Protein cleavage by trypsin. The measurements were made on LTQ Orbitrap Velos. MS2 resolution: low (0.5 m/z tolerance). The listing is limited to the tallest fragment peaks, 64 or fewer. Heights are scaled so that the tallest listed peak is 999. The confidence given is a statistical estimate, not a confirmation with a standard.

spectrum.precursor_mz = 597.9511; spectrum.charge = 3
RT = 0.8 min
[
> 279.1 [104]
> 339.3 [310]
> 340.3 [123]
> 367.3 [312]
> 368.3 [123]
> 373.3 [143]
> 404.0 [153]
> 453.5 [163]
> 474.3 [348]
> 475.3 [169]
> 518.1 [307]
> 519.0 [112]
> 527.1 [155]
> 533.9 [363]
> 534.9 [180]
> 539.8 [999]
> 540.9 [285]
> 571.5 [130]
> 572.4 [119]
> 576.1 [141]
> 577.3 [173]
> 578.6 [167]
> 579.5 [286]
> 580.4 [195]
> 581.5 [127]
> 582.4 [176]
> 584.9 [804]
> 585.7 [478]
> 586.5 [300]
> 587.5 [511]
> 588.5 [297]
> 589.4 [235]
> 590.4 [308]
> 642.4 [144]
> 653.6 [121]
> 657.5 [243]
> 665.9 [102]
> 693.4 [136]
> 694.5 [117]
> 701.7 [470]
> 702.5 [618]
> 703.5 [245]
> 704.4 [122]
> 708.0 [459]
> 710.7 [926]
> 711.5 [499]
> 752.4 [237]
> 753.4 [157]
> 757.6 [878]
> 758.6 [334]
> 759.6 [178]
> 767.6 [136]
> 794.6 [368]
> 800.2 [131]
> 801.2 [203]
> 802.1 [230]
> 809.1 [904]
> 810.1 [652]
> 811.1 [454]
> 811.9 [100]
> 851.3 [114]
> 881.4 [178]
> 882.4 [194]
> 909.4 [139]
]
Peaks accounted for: {"y(4)": 474.3, "y(6) +YD": 752.4, "y(7) +E": 881.4, "y(11)++": 653.6, "y(3) or b(4)": 373.3, "y(12)++ or b(13)++": 710.7}
Leading candidate: GTTINTSHVEYDTPTR
Estimated confidence: 0.99
Mods: none; Monoisotopic mass: 1790.8435 Da